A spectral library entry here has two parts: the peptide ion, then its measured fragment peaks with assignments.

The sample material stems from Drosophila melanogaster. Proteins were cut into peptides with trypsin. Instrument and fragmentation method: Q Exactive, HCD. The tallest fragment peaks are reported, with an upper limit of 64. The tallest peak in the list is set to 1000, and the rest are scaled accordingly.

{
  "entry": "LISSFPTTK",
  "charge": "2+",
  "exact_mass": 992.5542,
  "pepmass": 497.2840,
  "x": [101.0599, 101.0709, 102.0551, 110.0712, 111.0441, 112.0869, 115.0864, 120.0806, 129.0542, 129.1019, 130.0858, 130.0968, 131.0813, 136.0753, 143.0815, 143.1173, 147.0646, 147.1123, 155.0815, 157.0604, 157.1329, 171.1121, 171.1487, 172.1073, 173.1275, 175.0708, 175.1184, 182.0920, 183.1118, 185.1276, 187.1433, 195.0748, 197.1284, 199.1074, 199.1798, 201.1224, 207.1113, 210.0866, 215.1382, 227.1747, 235.1063, 248.1597, 260.1964, 281.1234, 282.1464, 304.1281, 349.2055, 380.1929, 428.2496, 446.2589, 476.2625, 479.2602, 515.3298, 527.2944, 593.3284, 616.2487, 644.3766, 680.3622, 705.4073, 733.3985, 749.3762, 767.3909, 818.4847, 913.5248],
  "ab": [90, 71, 130, 355, 121, 60, 78, 765, 156, 821, 246, 58, 82, 372, 77, 82, 105, 349, 58, 67, 162, 117, 60, 113, 62, 58, 332, 189, 70, 65, 58, 62, 62, 91, 1000, 120, 65, 146, 66, 191, 64, 130, 58, 151, 75, 79, 60, 127, 152, 584, 82, 130, 86, 94, 97, 88, 82, 59, 73, 128, 57, 599, 65, 77],
  "ion": ["", "", "", "", "", "", "", "imm F", "", "y1-H2O", "y1-NH3", "", "", "", "", "", "", "y1", "", "int. SS-H2O", "", "int. PT-CO", "", "", "int. IS-CO", "int. SS", "", "", "int. IS-H2O", "", "", "", "", "int. PT", "a2", "int. IS", "int. SF-CO", "", "", "b2", "int. SF", "y2", "", "", "", "", "y3", "", "y4-H2O", "y4", "", "", "", "", "y5", "", "", "y6", "", "", "y7-H2O", "y7", "", ""]
}
Reliability: very strong